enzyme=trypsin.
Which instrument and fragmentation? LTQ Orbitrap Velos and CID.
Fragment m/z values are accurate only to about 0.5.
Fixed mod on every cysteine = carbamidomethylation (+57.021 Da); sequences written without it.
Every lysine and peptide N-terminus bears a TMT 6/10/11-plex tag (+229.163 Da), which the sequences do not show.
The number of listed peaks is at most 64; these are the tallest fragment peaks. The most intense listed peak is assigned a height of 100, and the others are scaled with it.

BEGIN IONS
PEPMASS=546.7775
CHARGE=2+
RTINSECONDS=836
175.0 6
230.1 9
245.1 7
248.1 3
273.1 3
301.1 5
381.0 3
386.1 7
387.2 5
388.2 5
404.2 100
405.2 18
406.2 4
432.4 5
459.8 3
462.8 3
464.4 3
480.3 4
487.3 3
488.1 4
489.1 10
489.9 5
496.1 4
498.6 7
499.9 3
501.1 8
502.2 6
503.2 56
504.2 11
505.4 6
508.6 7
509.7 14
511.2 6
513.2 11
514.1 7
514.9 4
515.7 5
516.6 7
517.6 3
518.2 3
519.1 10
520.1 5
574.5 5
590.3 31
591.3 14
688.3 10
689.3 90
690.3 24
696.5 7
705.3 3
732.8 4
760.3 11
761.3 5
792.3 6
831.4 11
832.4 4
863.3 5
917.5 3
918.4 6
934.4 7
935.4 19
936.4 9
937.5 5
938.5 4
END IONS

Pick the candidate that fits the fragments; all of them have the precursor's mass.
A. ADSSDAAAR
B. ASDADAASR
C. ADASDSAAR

B: ASDADAASR. Matches (b and y ions) = 8 for A, 14 for B and 9 for C.

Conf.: firm, 99%
Fragment matches: 404.2 (y4); 689.3 (b5); 503.2 (b3); 590.3 (y6); 690.3 (b5 13C); 405.2 (y4 13C); 591.3 (y6 13C); 760.3 (b6); 504.2 (b3 13C); 831.4 (b7); 519.1 (y5); 688.3 (y7-NH3); 386.1 (y4-H2O); 245.1 (y2-NH3); 792.3 (y8); 918.4 (b8); 175.0 (y1); 761.3 (b6 13C); 520.1 (y5 13C); 301.1 (b1); 832.4 (b7 13C); 273.1 (a1); 705.3 (y7)